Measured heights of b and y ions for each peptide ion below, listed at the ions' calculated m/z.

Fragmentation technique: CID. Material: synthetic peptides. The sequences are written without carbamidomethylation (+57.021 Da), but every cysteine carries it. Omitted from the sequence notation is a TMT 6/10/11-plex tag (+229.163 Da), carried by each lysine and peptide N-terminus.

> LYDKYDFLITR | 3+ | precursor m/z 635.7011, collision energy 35
927.4935;6 <y(7)>
865.9921;38 <b(10) 2+>
815.4683;47 <b(9) 2+>
781.9244;39 <y(10) 2+>
764.4301;6 <y(6)>
758.9262;97 <b(8) 2+>
702.3842;53 <b(7) 2+>
700.3928;9 <y(9) 2+>
649.4032;100 <y(5)>
642.8793;66 <y(8) 2+>
628.8500;78 <b(6) 2+>
621.3445;95 <b(3)>
571.3365;9 <b(5) 2+>
506.3176;6 <b(2)>
502.3347;3 <y(4)>
489.8049;12 <b(4) 2+>
389.2507;2 <y(3)>
343.2543;11 <b(1)>
276.1666;3 <y(2)>

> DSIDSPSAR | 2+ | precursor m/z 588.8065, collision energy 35
1002.4941;4 <b(8)>
931.4570;3 <b(7)>
832.4159;8 <y(8)>
747.3722;8 <b(5)>
745.3839;2 <y(7)>
660.3402;100 <b(4)>
632.2998;2 <y(6)>
545.3132;4 <b(3)>
517.2729;100 <y(5)>
432.2292;3 <b(2)>
430.2408;3 <y(4)>
345.1971;6 <b(1)>
175.1190;1 <y(1)>

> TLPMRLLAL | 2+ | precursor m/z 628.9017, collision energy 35
1125.7015;2 <b(8)>
1054.6644;6 <b(7)>
941.5804;2 <b(6)>
926.5856;34 <y(8)>
828.4963;3 <b(5)>
813.5015;74 <y(7)>
716.4487;2 <y(6)>
672.3952;9 <b(4)>
585.4083;4 <y(5)>
563.3544;100 <b(8) 2+>
541.3547;8 <b(3)>
527.8359;56 <b(7) 2+>
471.2938;16 <b(6) 2+>
444.3019;50 <b(2)>
429.3072;3 <y(4)>
414.7518;36 <b(5) 2+>
407.2544;5 <y(7) 2+>
331.2179;29 <b(1)>
203.1390;2 <y(2)>

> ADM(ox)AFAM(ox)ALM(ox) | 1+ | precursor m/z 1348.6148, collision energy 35
1183.5688;100 <b(9)>
1070.4849;33 <b(8)>
1048.4148;2 <y(9)>
999.4477;21 <b(7)>
933.3879;6 <y(8)>
852.4123;24 <b(6)>
781.3752;18 <b(5)>
715.3154;1 <y(6)>
634.3068;6 <b(4)>
563.2697;2 <b(3)>
416.2343;8 <b(2)>

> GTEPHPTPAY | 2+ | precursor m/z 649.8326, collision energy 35
949.4941;47 <b(7)>
848.4464;2 <b(6)>
782.3832;39 <y(7)>
751.3936;100 <b(5)>
614.3347;8 <b(4)>
559.2956;46 <b(9) 2+>
548.2715;32 <y(5)>
523.7770;3 <b(8) 2+>
517.2819;75 <b(3)>
475.2507;54 <b(7) 2+>
451.2187;6 <y(4)>
424.7268;4 <b(6) 2+>
388.2393;3 <b(2)>
376.2004;20 <b(5) 2+>
350.1711;51 <y(3)>
253.1183;3 <y(2)>

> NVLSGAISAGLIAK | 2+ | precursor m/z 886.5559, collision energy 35
1428.8987;12 <y(13)>
1396.8362;19 <b(13)>
1329.8303;41 <y(12)>
1325.7991;27 <b(12)>
1216.7462;58 <y(11)>
1212.7150;28 <b(11)>
1129.7142;38 <y(10)>
1099.6309;17 <b(10)>
1072.6927;16 <y(9)>
1042.6094;12 <b(9)>
1001.6556;33 <y(8)>
971.5723;26 <b(8)>
888.5716;3 <y(7)>
801.5396;26 <y(6)>
771.4562;100 <b(6)>
730.5024;47 <y(5)>
700.4191;22 <b(5)>
673.4810;11 <y(4)>
643.3976;30 <b(4)>
560.3969;27 <y(3)>
556.3656;50 <b(3)>
447.3128;47 <y(2)>
444.7894;5 <y(7) 2+>
443.2816;48 <b(2)>
376.2757;32 <y(1)>
344.2131;30 <b(1)>

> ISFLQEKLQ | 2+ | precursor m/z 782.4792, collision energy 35
1417.8820;1 <b(8)>
1304.7979;1 <b(7)>
1221.7041;59 <y(8)>
1134.6720;17 <y(7)>
987.6036;21 <y(6)>
947.5400;26 <b(6)>
874.5195;20 <y(5)>
818.4974;18 <b(5)>
746.4610;14 <y(4)>
709.4446;92 <b(8) 2+>
690.4388;19 <b(4)>
652.9026;100 <b(7) 2+>
617.4184;22 <y(3)>
577.3547;17 <b(3)>
430.2863;12 <b(2)>
343.2543;17 <b(1)>

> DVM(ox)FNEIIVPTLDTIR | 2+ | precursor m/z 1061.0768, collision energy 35
1947.0347;2 <b(15)>
1776.9564;4 <y(15)>
1732.9028;5 <b(13)>
1677.8881;4 <y(14)>
1530.8527;13 <y(13)>
1383.7842;14 <y(12)>
1306.6914;44 <b(9)>
1269.7413;10 <y(11)>
1207.6230;28 <b(8)>
1140.6987;25 <y(10)>
1094.5389;19 <b(7)>
1027.6146;31 <y(9)>
981.4549;16 <b(6)>
914.5306;39 <y(8)>
852.4123;5 <b(5)>
815.4622;100 <y(7)>
738.3694;4 <b(4)>
718.4094;2 <y(6)>
617.3617;1 <y(5)>
591.3010;5 <b(3)>
504.2776;4 <y(4)>
444.2656;12 <b(2)>
389.2507;16 <y(3)>
345.1971;13 <b(1)>

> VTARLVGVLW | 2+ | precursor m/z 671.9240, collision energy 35
1138.7510;13 <b(9)>
1025.6669;23 <b(8)>
1014.6095;30 <y(9)>
926.5984;5 <b(7)>
913.5618;5 <y(8)>
869.5770;6 <b(6)>
842.5247;3 <y(7)>
770.5086;3 <b(5)>
657.4245;4 <b(4)>
569.8791;100 <b(9) 2+>
513.3371;63 <b(8) 2+>
501.3234;3 <b(3)>
463.8029;16 <b(7) 2+>
435.2921;5 <b(6) 2+>
430.2863;3 <b(2)>
421.7660;6 <y(7) 2+>
385.7579;3 <b(5) 2+>
329.2386;16 <b(1)>
318.1812;12 <y(2)>
205.0972;5 <y(1)>

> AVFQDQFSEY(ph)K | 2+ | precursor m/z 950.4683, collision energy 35
1599.7294;9 <y(10)>
1524.6609;5 <b(10)>
1500.6609;17 <y(9)>
1281.6312;14 <b(9)>
1225.5339;14 <y(7)>
1152.5887;8 <b(8)>
1110.5070;2 <y(6)>
1065.5566;21 <b(7)>
982.4484;14 <y(5)>
918.4882;91 <b(6)>
835.3800;26 <y(4)>
800.3683;1 <y(10) 2+>
790.4297;100 <b(5)>
750.8341;1 <y(9) 2+>
748.3480;2 <y(3)>
675.4027;20 <b(4)>
619.3054;18 <y(2)>
547.3442;15 <b(3)>
400.2757;17 <b(2)>
376.2757;9 <y(1)>
301.2073;9 <b(1)>

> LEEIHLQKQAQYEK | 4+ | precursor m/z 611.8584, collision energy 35
1035.0752;3 <b(13) 2+>
995.5359;5 <y(6)>
964.5665;2 <b(6)>
889.0223;6 <b(11) 2+>
867.4774;15 <y(5)>
866.0013;4 <y(10) 2+>
851.4824;13 <b(5)>
824.9930;10 <b(10) 2+>
797.4719;99 <y(9) 2+>
796.4402;30 <y(4)>
789.4744;14 <b(9) 2+>
740.9298;78 <y(8) 2+>
725.4451;3 <b(8) 2+>
714.4235;41 <b(4)>
701.3931;2 <y(13) 3+>
690.3859;14 <b(13) 3+>
676.9006;38 <y(7) 2+>
668.3817;41 <y(3)>
658.3788;5 <y(12) 3+>
647.3717;23 <b(12) 3+>
615.3647;1 <y(11) 3+>
601.3395;73 <b(3)>
593.0173;100 <b(11) 3+>
577.6700;52 <y(10) 3+>
550.3311;68 <b(10) 3+>
546.8162;9 <b(7) 2+>
531.9836;16 <y(9) 3+>
526.6520;55 <b(9) 3+>
505.3183;24 <y(2)>
498.2716;2 <y(6) 2+>
494.2890;2 <y(8) 3+>
483.9659;25 <b(8) 3+>
482.7869;15 <b(6) 2+>
472.2969;8 <b(2)>
451.6028;1 <y(7) 3+>
426.2448;52 <b(5) 2+>
398.7238;2 <y(4) 2+>
376.2757;19 <y(1)>
343.2543;3 <b(1)>

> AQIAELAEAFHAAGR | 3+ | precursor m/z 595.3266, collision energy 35
1273.6990;8 <b(10)>
1171.5854;2 <y(11)>
1126.6306;9 <b(9)>
1055.5934;8 <b(8)>
1042.5428;4 <y(10)>
929.4588;25 <y(9)>
926.5508;12 <b(7)>
858.4217;40 <y(8)>
855.5137;27 <b(6)>
805.4304;6 <b(14) 2+>
776.9197;15 <b(13) 2+>
742.4297;100 <b(5)>
741.4011;30 <b(12) 2+>
729.3791;39 <y(7)>
705.8826;30 <b(11) 2+>
658.3420;53 <y(6)>
621.8149;1 <y(12) 2+>
613.3871;17 <b(4)>
542.3500;21 <b(3)>
521.7751;16 <y(10) 2+>
511.2736;51 <y(5)>
465.2330;15 <y(9) 2+>
429.7145;3 <y(8) 2+>
429.2659;17 <b(2)>
374.2146;32 <y(4)>
365.1932;10 <y(7) 2+>
329.6746;7 <y(6) 2+>
303.1775;10 <y(3)>
256.1404;13 <y(5) 2+>
232.1404;3 <y(2)>

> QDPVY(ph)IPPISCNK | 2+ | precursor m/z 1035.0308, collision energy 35
1711.8328;6 <y(12)>
1693.7858;8 <b(12)>
1596.8058;69 <y(11)>
1579.7429;9 <b(11)>
1499.7531;9 <y(10)>
1419.7123;2 <b(10)>
1400.6847;7 <y(9)>
1332.6802;9 <b(9)>
1219.5962;2 <b(8)>
1157.6550;14 <y(8)>
1122.5433;5 <b(7)>
1044.5709;98 <y(7)>
1025.4906;62 <b(6)>
947.5182;19 <y(6)>
912.4066;36 <b(5)>
856.4200;4 <y(12) 2+>
850.4654;8 <y(5)>
798.9066;7 <y(11) 2+>
750.3802;3 <y(10) 2+>
737.3813;21 <y(4)>
700.8459;4 <y(9) 2+>
669.3769;14 <b(4)>
650.3493;7 <y(3)>
570.3085;3 <b(3)>
522.7891;1 <y(7) 2+>
490.3187;6 <y(2)>
474.2627;16 <y(6) 2+>
473.2557;100 <b(2)>
376.2757;17 <y(1)>
358.2288;13 <b(1)>